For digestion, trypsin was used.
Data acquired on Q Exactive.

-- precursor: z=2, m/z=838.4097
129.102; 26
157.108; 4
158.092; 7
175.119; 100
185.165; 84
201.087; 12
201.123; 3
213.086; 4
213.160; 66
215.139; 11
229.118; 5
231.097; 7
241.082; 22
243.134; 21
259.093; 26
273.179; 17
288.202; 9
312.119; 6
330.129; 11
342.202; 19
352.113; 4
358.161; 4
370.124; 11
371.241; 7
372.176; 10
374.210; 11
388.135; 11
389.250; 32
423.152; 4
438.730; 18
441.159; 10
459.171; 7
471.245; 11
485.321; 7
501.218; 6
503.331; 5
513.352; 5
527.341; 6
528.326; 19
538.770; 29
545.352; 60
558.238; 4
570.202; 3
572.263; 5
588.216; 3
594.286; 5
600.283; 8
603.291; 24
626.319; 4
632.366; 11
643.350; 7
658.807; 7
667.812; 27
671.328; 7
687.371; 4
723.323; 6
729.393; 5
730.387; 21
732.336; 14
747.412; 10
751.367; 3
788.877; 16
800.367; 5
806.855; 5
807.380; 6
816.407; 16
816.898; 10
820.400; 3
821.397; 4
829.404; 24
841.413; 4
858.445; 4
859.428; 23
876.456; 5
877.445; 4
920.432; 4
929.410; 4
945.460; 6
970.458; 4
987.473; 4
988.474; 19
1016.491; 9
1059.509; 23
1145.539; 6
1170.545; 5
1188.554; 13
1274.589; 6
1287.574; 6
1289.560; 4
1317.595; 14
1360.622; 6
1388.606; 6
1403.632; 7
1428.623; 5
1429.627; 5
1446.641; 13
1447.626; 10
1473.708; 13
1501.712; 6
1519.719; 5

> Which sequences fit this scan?
* VLEEEAEESDRTIR (very strong)

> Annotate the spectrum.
{"y1-H2O": 157.108, "y1-NH3": 158.092, "y1": 175.119, "a2": 185.165, "internal EA": 201.087, "b2": 213.160, "internal TI": 215.139, "internal EE-CO": 231.097, "internal EE-H2O": 241.082, "internal LE": 243.134, "internal EE": 259.093, "y2": 288.202, "internal EEA-H2O": 312.119, "internal EEA": 330.129, "b3": 342.202, "internal EEE-H2O": 370.124, "y3-H2O": 371.241, "internal LEE": 372.176, "internal EEE": 388.135, "y3": 389.250, "y7++": 438.730, "internal EEEA": 459.171, "b4": 471.245, "internal LEEE": 501.218, "y4-H2O": 527.341, "y4-NH3": 528.326, "y9++": 538.770, "y4": 545.352, "y10-H2O++": 594.286, "b5": 600.283, "y10++": 603.291, "y5-NH3": 643.350, "y11-H2O++": 658.807, "y11++": 667.812, "b6": 671.328, "y12-H2O++": 723.323, "y6-H2O": 729.393, "y6-NH3": 730.387, "y12++": 732.336, "y6": 747.412, "y13++": 788.877, "b7": 800.367, "prec-H2O++": 829.404, "y7-H2O": 858.445, "y7-NH3": 859.428, "y7": 876.456, "b8": 929.410, "y8-NH3": 988.474, "y9-NH3": 1059.509, "y10-NH3": 1188.554, "b11": 1287.574, "y11-NH3": 1317.595, "a12": 1360.622, "b12": 1388.606, "y12-NH3": 1446.641, "a13": 1473.708, "b13": 1501.712}

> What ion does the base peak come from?
m/z 175.119 = y1; the last residue (R), charge 1+.

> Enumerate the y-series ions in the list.
y1, y2, y3, y4, y6, y7, y9, y10, y11, y12 and y13.